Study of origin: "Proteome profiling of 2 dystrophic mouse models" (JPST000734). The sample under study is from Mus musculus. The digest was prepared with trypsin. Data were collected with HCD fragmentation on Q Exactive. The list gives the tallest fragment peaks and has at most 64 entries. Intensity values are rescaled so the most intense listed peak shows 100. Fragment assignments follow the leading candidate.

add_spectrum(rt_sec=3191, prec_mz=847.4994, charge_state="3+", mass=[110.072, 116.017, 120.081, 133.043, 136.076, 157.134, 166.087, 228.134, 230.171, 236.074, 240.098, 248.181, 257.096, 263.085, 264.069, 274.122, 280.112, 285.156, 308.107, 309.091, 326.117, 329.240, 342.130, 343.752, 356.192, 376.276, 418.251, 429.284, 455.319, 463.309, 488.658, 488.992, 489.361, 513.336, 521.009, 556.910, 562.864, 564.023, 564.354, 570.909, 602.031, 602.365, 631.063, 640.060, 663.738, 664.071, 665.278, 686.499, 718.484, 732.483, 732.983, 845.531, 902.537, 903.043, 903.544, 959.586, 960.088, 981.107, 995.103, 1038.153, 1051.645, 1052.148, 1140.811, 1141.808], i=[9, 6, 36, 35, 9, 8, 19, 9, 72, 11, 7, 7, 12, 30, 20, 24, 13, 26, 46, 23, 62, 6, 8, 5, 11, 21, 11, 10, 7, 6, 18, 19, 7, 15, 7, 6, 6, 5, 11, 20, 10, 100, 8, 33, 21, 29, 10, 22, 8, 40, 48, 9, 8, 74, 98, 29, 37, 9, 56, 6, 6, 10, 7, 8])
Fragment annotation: immonium F 120.081; immonium C(cam) 133.043; y1 166.087; cleaved tag 230.171; y2-H2O 308.107; y2 326.117; b1 329.240; int(PED) 342.130; b2^2+ 343.752; b4^2+ 570.909; int(PPEPED) 665.278; b2 686.499; b7^2+ 732.483; b7^2+ iso1 732.983; b9^2+ 845.531; b10^2+ 903.043; b10^2+ iso1 903.544; b11^2+ 959.586; b11^2+ iso1 960.088; b12^2+ 995.103; b13^2+ 1051.645; b13^2+ iso1 1052.148; b4 1140.811; b4 iso1 1141.808
Top hit: [TMT6plex]-VK[TMT6plex]PK[TMT6plex]PPEPEDLAIIC[Carbamidomethyl]F
Confidence in the match: high
Monoisotopic mass: 2539.4693 Da | Bond coverage: 11 of 15 | Protein match: Long-chain-fatty-acid--CoA ligase 1 (Acsl1, P41216) | Location: 261-276 | Organism: Mus musculus | Precursor neutral mass: 2539.476 Da | Termini: one end was not made by the enzyme